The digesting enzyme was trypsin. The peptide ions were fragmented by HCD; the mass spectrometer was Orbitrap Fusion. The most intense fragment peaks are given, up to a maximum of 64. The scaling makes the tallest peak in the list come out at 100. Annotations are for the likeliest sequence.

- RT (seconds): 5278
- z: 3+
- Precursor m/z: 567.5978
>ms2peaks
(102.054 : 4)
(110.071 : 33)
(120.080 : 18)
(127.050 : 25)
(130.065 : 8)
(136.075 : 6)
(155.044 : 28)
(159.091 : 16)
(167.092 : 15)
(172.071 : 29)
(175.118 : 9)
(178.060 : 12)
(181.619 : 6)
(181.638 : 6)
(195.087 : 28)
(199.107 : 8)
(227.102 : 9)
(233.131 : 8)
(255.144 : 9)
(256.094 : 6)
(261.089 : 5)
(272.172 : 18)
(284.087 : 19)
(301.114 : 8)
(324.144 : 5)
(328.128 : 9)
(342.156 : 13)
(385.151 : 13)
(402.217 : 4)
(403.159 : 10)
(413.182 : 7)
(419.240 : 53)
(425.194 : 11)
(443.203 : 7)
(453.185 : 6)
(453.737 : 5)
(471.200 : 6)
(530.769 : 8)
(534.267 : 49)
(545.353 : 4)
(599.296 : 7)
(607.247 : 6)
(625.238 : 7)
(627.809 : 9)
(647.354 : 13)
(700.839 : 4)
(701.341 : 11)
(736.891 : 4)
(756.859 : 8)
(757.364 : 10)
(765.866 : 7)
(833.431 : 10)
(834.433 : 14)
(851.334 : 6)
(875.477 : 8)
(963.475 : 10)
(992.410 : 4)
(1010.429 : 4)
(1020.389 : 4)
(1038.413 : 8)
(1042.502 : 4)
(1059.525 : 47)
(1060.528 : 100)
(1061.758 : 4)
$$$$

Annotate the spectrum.
175.118,y1
272.172,y2
419.240,y3
534.267,y4
647.354,y5
833.431,y6
1059.525,y8
700.839,y11(2+)
172.071,b2
301.114,b3
255.144,y2-17
402.217,y3-17
1042.502,y8-17
155.044,b2-17
284.087,b3-17
625.238,b6-17
851.334,b8-17
167.092,GH-28 internal
195.087,GH internal
199.107,PE-28 internal
227.102,PE internal
342.156,FGH internal
413.182,PEW internal
471.200,EFGH internal
102.054,imm(E)
110.071,imm(H)
120.080,imm(F)
159.091,imm(W)

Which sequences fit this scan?
GNEFGHPEWIDFPR
Probability correct: 0.99
Competing matches: none close

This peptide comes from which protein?
1,4-alpha-glucan-branching enzyme 2-2, chloroplastic/amyloplastic (SBE2.2, Q9LZS3), residues 633 to 646 (not unique: other genes encoding it, 6).

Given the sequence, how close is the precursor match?
The mass error is -1.6 ppm, as the calculated m/z is 567.5987.